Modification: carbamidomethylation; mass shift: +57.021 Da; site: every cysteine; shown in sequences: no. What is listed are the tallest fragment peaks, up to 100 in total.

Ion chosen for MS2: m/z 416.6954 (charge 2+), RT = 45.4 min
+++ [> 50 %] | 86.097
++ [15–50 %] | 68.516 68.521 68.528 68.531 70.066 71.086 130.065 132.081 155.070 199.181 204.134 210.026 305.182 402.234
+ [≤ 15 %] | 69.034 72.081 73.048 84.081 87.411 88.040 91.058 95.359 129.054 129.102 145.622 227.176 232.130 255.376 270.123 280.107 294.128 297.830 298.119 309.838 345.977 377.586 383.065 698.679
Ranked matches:
  EWDPTGK [probable, 95%]
Modifications: none; Calculated mass: 831.3763 Da; Mass error: -0.0 ppm; Source protein: 40S ribosomal protein S3 (CHLRE_02g102250v5, A0A2K3E2C7); Protein's organism: Chlamydomonas reinhardtii; Precursor neutral mass: 831.376 Da
Assigned peaks: 70.07 = imm. P | 84.08 = imm. K-NH3 | 88.04 = imm. D | 129.10 = y1-H2O | 204.13 = y2 | 298.12 = b2-H2O | 305.18 = y3 | 402.23 = y4

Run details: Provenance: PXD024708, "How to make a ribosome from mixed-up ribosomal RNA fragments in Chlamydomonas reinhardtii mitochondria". This one is from Chlamydomonas reinhardtii. The study characterises the mitochondrial ribosome of the green alga Chlamydomonas reinhardtii by biochemistry, cryo-EM, cryo-ET and amiRNA knockdowns. Mitoribosomes were isolated from purified mitochondria by sucrose density gradients, and gradient fractions were analysed by nanoLC-MS/MS to identify their protein composition. Only one run is deposited here. Protease for the digest: trypsin. Recorded on Q Exactive.